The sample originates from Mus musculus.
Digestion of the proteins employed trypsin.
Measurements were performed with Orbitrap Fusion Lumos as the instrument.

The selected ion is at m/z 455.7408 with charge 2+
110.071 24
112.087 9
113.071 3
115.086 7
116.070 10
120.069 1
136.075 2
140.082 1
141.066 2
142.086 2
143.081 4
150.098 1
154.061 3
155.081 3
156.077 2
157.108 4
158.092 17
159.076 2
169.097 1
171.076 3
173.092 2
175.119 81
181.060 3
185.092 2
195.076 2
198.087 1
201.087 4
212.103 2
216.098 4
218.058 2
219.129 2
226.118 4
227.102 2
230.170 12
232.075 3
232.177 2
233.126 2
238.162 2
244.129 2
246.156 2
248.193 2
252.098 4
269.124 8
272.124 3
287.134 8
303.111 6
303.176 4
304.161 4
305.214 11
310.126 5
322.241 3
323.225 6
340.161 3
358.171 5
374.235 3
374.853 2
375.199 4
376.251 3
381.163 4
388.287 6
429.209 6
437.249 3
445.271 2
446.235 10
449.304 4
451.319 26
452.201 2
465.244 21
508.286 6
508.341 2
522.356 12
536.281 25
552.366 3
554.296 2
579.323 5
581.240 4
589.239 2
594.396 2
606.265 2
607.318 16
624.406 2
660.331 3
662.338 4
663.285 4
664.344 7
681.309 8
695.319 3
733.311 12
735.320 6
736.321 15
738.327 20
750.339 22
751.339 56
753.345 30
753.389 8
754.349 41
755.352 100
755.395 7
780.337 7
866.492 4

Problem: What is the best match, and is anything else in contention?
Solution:
* QPAAPAAER: 95%

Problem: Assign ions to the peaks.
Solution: 112.087: imm(R-NH3); 157.108: y1-H2O; 158.092: y1-NH3; 175.119: y1; 226.118: b2; 272.124: internal AAE; 287.134: y2-NH3; 304.161: y2; 358.171: y3-NH3; 375.199: y3; 429.209: y4-NH3; 437.249: a5; 446.235: y4; 465.244: b5; 508.286: a6; 536.281: b6; 579.323: a7; 607.318: b7

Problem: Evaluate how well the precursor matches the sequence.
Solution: The calculated m/z is 455.7407, so the error is +0.2 ppm.